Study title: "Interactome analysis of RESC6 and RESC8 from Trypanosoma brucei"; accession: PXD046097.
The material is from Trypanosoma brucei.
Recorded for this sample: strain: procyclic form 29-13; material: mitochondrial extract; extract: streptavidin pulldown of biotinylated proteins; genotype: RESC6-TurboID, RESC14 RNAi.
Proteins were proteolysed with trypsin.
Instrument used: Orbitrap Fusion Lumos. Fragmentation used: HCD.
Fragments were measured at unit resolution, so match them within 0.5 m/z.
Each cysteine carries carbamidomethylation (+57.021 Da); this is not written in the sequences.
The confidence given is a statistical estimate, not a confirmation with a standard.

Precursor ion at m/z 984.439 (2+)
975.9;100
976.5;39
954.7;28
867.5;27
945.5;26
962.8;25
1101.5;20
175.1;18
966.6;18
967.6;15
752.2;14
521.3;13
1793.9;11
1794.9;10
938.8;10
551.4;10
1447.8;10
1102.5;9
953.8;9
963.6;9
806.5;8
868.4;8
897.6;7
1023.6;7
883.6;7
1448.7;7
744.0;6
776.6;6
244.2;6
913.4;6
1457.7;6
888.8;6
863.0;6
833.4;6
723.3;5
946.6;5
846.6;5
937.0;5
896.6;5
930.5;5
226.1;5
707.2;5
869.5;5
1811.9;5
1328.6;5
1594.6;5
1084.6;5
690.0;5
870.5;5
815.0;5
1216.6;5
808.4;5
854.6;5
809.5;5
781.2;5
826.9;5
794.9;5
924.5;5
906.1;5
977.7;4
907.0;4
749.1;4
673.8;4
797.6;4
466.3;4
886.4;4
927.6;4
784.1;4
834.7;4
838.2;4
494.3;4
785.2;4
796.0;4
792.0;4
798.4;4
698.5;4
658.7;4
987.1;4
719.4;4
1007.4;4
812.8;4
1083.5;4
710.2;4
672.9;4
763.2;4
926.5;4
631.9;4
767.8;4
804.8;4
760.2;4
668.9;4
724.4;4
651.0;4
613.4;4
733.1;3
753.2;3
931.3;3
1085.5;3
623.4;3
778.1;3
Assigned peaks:
175.1,y1
521.3,y4
707.2,y6
808.4,y7
945.5,y8
1101.5,y9
551.4,y9²⁺
1216.6,y10
806.5,y13²⁺
863.0,y14²⁺
913.4,y15²⁺
244.2,b3
494.3,b5
623.4,b6
867.5,b8
1023.6,b9
1447.8,b13
1793.9,b16
1083.5,y9-H2O
1084.6,y9-NH3
1328.6,y11-NH3
1457.7,y12-NH3
1594.6,y13-NH3
226.1,b3-H2O
975.9,prec-H2O²⁺
868.4,b8+i
946.6,y8+i
1085.5,y9-NH3+i
1102.5,y9+i
1448.7,b13+i
1794.9,b16+i
First choice: AATLHEEDRHTGECGER
Estimated confidence: high, 99%
Modifications: only the fixed ones
Theoretical neutral mass: 1966.8552 Da
Intensity explained: 46%
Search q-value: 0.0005
Protein match: Uncharacterized protein (Tb11.02.5780, Q384M7)
Location: 179-195
Organism: Trypanosoma brucei
Precursor neutral mass: 1966.863 Da